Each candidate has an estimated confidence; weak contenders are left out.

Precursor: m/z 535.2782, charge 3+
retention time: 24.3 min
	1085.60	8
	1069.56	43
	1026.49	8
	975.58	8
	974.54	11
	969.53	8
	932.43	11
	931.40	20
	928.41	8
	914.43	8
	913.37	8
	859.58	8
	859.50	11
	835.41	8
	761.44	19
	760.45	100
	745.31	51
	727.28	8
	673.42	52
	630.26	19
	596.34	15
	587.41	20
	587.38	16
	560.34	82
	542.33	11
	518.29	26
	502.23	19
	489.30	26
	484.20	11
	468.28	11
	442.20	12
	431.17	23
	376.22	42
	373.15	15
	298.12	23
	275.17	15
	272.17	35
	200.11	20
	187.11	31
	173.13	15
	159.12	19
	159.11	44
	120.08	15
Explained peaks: y2 (275.17); y3 (376.22); y4 (489.30); y5 (560.34); y6 (673.42); y7 (760.45); y9 (974.54); b2 (187.11); b4 (431.17); b7 (745.31); b9 (931.40); y5-18 (542.33); y5-17^2 (272.17); y10-17 (1085.60); b5-18 (484.20); b7-18 (727.28); b10-18 (1026.49)
First choice: SVEDAQDVSLALTQK 0.99
Calculated mass: 1602.8101 Da
Explained intensity: 56%
Bond coverage: 10 of 14
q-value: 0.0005
Taxon: Mus musculus
Measured neutral mass: 1602.813 Da
Order not fixed by the main ion series: S1-V2, E3-D4, A5-Q6, Q14-K15

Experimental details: Sampled organism(s): Mus musculus. Experimental condition: strain: C57BL/6J; material: periodontal ligament, distal side (tension); treatment: none (contralateral control molar); time: 14 days. Peptides were generated by digestion with trypsin. Acquisition instrument: TripleTOF 5600.